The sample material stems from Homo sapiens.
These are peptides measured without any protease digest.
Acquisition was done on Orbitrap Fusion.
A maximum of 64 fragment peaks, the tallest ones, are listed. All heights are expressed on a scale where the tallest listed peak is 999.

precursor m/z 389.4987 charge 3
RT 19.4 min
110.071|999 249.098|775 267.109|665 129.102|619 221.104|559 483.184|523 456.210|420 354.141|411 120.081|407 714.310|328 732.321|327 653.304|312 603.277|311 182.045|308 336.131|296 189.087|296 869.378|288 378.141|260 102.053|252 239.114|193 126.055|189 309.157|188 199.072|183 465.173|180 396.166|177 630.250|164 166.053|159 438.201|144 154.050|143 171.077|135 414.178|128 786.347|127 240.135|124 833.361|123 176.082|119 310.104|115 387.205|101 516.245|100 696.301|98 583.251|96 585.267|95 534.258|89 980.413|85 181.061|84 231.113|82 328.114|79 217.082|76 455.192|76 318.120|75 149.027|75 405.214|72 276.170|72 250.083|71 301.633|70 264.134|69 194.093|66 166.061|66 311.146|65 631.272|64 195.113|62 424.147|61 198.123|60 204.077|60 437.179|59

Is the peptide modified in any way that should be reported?
Yes, report oxidation on M9.

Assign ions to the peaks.
- 166.053: y1
- 217.082: b2
- 354.141: b3
- 483.184: b4
- 630.250: b5
- 199.072: b2-H2O
- 336.131: b3-H2O
- 465.173: b4-H2O
- 869.378: b7-H2O
- 189.087: a2
- 455.192: a4
- 387.205: EFK-H2O internal
- 396.166: HEF-H2O internal
- 405.214: EFK internal
- 414.178: HEF internal
- 534.258: EFKE internal
- 110.071: immonium H
- 120.081: immonium F

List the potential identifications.
1) SEHEFKENM(ox)	firm

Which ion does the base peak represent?
The peak at m/z 110.071 is immonium H: the immonium ion of histidine.

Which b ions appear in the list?
b2, b3, b4 and b5.